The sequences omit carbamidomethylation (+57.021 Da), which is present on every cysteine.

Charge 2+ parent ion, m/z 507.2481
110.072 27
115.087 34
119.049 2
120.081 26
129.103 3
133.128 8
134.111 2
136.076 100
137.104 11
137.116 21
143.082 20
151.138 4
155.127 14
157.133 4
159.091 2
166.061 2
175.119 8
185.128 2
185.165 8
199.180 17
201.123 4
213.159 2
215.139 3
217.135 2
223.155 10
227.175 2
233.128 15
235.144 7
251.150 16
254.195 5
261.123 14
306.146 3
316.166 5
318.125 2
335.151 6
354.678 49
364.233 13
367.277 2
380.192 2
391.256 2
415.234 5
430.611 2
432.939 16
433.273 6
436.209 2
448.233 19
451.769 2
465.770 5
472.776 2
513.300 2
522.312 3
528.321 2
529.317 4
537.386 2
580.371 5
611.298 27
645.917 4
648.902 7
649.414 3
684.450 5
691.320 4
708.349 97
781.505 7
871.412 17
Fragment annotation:
  115.087 a(1)
  136.076 imm. Y
  143.082 b(1)
  175.119 y(1)
  233.128 internal YP-CO
  261.123 internal YP
  306.146 b(2)
  318.125 y(2)-NH3
  335.151 y(2)
  354.678 y(5) 2+
  436.209 y(6) 2+
  448.233 y(3)
  611.298 y(4)
  691.320 y(5)-NH3
  708.349 y(5)
  871.412 y(6)
Top candidate: (carb)-VYPYLCR
Certainty: near certain
Mods: carbamylation on the N-terminus | Molecular formula: C46H68N12O12S | Mass error: +1.6 ppm | Backbone bonds with an ion: 6 of 6 | Protein: DNA replication licensing factor MCM6 (MCM6, Q14566) | Position in protein: 86-92 | Organism: Homo sapiens | Measured neutral mass: 1012.482 Da

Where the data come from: The specimen is from Homo sapiens. Cleaved with trypsin. MS/MS fragmentation: HCD.